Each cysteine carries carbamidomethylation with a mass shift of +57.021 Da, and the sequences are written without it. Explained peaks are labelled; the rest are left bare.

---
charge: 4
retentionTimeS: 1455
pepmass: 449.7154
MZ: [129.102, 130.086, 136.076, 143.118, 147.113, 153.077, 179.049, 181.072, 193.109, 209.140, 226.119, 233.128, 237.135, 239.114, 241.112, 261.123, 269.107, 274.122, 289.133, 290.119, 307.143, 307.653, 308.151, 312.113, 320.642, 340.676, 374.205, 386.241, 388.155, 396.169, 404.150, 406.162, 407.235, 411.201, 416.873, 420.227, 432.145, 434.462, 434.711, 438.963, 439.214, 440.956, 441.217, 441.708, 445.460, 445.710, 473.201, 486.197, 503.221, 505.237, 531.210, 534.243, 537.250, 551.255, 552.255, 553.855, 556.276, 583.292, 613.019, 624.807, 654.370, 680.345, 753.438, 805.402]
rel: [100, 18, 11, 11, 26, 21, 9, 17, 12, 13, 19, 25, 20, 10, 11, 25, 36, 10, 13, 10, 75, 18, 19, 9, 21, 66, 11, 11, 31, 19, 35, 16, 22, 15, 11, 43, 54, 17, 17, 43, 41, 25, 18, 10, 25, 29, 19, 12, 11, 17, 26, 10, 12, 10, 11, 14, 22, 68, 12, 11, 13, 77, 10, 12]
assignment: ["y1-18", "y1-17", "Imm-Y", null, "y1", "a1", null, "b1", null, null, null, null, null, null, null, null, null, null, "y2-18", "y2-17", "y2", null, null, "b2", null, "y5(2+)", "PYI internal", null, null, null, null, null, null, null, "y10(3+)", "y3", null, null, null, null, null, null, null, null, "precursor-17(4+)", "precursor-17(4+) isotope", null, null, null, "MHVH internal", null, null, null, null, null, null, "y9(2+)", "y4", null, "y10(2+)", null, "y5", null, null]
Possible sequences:
1) (+43.01)-HMHVHTSDKPYICK [fair]
2) (+43.01)-HMHVHTSDKPYLCK [speculative]
Precursor neutral mass: 1794.832 Da

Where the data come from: Species of origin: Homo sapiens. Sample details: strain: U2OS; treatment: hydroxyurea; time: 24 h; extract: His10-SUMO-2 conjugate purification (denaturing). The proteins were cleaved with trypsin. These are HCD spectra.